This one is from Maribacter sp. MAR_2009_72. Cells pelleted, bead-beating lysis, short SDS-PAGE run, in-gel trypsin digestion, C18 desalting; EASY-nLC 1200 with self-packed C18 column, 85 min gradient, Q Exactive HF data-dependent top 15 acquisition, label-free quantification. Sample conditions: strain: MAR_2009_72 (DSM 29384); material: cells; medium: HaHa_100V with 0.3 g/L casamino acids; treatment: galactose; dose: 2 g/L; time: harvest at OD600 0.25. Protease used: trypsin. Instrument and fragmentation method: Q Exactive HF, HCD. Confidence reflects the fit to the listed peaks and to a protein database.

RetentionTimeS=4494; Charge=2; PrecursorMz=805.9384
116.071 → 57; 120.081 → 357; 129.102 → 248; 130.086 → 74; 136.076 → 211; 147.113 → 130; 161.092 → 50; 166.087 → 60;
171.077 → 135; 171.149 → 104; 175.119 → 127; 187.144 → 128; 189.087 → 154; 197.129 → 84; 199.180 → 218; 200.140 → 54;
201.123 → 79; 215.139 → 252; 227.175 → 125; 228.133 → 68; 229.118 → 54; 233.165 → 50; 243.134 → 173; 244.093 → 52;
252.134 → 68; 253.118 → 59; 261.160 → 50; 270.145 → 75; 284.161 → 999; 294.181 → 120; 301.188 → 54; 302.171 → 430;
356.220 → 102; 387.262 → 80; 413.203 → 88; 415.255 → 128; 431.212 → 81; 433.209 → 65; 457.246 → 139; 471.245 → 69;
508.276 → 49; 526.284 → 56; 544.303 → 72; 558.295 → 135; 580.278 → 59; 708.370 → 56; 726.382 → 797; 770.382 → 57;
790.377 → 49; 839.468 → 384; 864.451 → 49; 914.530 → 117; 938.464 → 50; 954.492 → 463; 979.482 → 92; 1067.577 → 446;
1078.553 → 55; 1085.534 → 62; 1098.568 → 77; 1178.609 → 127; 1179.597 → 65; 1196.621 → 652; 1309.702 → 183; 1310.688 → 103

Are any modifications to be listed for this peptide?
No, none to report.

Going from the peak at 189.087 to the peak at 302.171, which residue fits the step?
The spacing of 113.084 matches leucine or isoleucine (L/I), whose residue mass is 113.084.

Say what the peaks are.
- y1, 147.113
- y2, 294.181
- y3, 457.246
- y4, 558.295
- y6, 726.382
- y7, 839.468
- y8, 954.492
- y9, 1067.577
- y10, 1196.621
- y11, 1309.702
- b2, 189.087
- b3, 302.171
- b4, 415.255
- b5, 544.303
- y1-18, 129.102
- y1-17, 130.086
- y6-18, 708.370
- y10-18, 1178.609
- y10-17, 1179.597
- b2-18, 171.077
- b3-18, 284.161
- b5-18, 526.284
- a2, 161.092
- a4, 387.262
- TL-28 internal, 187.144
- TL-18 internal, 197.129
- LI-28 internal, 199.180
- LD-28 internal, 201.123
- TL internal, 215.139
- LI internal, 227.175
- LD internal, 229.118
- IE internal, 243.134
- PAT-18 internal, 252.134
- PAT internal, 270.145
- LIE internal, 356.220
- PATY internal, 433.209
- IELD internal, 471.245
- PATYF internal, 580.278
- F immonium, 120.081
- Y immonium, 136.076

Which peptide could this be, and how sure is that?
STLIELDLPATYFK, probability 99%

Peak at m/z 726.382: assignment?
m/z 726.382 is identified as y6, representing the last 6 residues (PATYFK), charge 1+.

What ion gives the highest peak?
That peak, m/z 284.161, is b3-18: the first 3 residues (STL), charge 1+ after loss of water.

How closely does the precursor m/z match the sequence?
The calculated value is m/z 805.9374, and the resulting error is +1.2 ppm.